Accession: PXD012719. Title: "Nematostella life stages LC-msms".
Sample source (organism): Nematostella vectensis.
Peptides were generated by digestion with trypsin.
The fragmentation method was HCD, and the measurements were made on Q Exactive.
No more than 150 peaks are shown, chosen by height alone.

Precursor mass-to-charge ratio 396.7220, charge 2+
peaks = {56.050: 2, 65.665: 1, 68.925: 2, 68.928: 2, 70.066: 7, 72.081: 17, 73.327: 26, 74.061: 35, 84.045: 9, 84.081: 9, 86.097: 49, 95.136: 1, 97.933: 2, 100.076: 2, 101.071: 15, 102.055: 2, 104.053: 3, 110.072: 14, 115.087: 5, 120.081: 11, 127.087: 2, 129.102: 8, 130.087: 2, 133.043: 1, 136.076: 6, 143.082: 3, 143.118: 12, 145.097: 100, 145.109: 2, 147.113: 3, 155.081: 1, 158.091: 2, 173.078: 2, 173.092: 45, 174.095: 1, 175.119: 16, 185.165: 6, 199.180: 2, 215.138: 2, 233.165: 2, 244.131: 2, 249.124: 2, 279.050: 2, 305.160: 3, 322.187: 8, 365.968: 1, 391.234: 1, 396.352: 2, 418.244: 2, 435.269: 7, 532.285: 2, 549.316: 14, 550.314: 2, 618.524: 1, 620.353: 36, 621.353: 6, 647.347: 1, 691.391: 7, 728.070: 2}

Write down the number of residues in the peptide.
7 residues long.

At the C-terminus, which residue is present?
Arginine [R].

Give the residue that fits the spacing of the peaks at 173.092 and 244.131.
The residue mass of alanine (A) is 71.037, which matches the gap of 71.039.

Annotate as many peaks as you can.
175.12 y1; 322.19 y2; 435.27 y3; 549.32 y4; 620.35 y5; 691.39 y6; 173.09 b2; 244.13 b3; 158.09 y1-17; 305.16 y2-17; 418.24 y3-17; 532.29 y4-17; 155.08 b2-18; 74.06 a1; 145.10 a2; 115.09 internal AA-28; 143.08 internal AA; 86.10 imm L/I; 120.08 imm F; 174.10 b2 iso1; 550.31 y4 iso1; 621.35 y5 iso1

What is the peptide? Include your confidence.
TAANLFR (very high)

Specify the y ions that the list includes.
y1, y2, y3, y4, y5 and y6.

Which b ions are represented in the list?
b2 and b3.